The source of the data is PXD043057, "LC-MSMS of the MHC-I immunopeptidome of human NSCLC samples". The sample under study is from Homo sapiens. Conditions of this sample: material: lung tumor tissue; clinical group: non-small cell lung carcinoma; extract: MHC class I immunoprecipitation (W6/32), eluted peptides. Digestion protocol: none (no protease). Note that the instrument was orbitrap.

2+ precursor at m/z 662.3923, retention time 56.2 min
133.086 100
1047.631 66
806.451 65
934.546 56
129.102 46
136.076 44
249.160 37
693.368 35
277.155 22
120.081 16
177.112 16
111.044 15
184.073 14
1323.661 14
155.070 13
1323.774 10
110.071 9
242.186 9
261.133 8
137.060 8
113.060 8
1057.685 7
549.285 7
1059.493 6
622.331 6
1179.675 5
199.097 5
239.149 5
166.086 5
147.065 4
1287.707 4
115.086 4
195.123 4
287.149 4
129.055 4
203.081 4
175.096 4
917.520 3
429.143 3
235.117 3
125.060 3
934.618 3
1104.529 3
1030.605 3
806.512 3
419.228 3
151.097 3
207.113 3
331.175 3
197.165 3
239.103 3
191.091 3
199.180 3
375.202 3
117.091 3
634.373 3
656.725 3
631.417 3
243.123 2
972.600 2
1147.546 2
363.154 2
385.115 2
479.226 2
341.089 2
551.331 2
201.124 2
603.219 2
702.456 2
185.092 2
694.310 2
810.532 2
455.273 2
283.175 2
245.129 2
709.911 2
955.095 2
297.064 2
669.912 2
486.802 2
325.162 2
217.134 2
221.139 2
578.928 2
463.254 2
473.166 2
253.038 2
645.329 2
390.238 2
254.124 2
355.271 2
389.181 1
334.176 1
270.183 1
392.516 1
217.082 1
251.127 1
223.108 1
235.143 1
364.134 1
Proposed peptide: YILKLANRLYG
Certainty: 0.99
Modified residues: none; Matched intensity: 45%; Protein: Leukocyte elastase inhibitor (SERPINB1, P30740)
Peak identities: 136.076 (immonium Y); 239.103 (y2); 242.186 (int(LK)); 249.160 (a2); 277.155 (b2); 334.176 (y3-H2O); 355.271 (int(ILK)); 390.238 (b3); 455.273 (int(LANR)); 486.802 (b8²⁺); 622.331 (y5); 631.417 (b5); 693.368 (y6); 702.456 (b6); 806.451 (y7); 917.520 (y8-NH3); 934.546 (y8); 972.600 (b8); 1030.605 (y9-NH3); 1047.631 (y9); 1323.774 (precursor)